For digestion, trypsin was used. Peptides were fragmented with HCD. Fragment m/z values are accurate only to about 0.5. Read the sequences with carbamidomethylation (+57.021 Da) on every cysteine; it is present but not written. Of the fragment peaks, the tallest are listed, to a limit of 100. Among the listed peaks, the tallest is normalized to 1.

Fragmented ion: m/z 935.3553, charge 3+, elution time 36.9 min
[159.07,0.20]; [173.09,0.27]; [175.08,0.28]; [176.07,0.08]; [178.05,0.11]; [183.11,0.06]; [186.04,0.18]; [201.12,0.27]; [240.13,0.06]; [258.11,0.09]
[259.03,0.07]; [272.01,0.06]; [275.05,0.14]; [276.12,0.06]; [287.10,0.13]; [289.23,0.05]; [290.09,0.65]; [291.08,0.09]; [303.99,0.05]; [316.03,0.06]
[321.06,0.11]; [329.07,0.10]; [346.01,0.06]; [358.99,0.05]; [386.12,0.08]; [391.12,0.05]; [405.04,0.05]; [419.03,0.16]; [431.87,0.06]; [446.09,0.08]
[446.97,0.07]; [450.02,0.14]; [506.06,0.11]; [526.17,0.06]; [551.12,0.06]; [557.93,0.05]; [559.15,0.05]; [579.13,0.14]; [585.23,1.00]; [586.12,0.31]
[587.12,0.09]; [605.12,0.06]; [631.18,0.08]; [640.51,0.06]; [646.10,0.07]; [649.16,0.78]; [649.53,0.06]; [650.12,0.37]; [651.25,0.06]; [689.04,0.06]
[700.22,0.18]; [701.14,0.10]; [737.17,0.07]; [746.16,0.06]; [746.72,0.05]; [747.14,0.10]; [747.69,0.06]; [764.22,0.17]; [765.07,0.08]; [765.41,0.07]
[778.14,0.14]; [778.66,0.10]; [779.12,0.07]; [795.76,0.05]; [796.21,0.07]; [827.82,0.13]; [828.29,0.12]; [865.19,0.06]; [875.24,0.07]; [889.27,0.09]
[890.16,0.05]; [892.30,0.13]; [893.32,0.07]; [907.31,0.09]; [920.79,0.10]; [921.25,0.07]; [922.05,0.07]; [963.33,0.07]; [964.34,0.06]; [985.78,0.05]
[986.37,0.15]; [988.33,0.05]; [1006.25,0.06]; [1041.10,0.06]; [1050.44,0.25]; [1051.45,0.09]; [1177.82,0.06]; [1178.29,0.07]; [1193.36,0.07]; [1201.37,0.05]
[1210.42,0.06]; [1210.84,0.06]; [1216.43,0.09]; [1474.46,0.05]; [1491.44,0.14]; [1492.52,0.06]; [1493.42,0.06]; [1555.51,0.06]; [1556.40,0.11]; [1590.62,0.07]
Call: VTGQCCEEWVCDDDSAKDPM[Oxidation]DDR
Certainty: confident
Chemical formula: C109H166N32O47S4; Share of listed intensity explained: 39%; Backbone bonds with an ion: 15 of 22; Residues the ladder does not order: V1-T2, C11-D14, P19-M20
Fragment matches: 649.16 -> y5 | 290.09 -> y2 | 175.08 -> y1 | 201.12 -> b2 | 173.09 -> a2 | 1050.44 -> y9 | 159.07 -> W immonium | 700.22 -> y17^3 | 764.22 -> y6 | 778.14 -> y13^2 | 827.82 -> y14^2 | 892.30 -> y7 | 920.79 -> y15^2 | 747.14 -> y6-NH3 | 258.11 -> b3 | 1051.45 -> y9 13C | 765.07 -> y6 13C | 631.18 -> y5-H2O | 386.12 -> b4 | 963.33 -> y8 | 893.32 -> y7 13C | 1555.51 -> y13 | 746.16 -> y6-H2O | 240.13 -> b3-H2O | 272.01 -> y2-H2O | 183.11 -> b2-H2O | 405.04 -> y3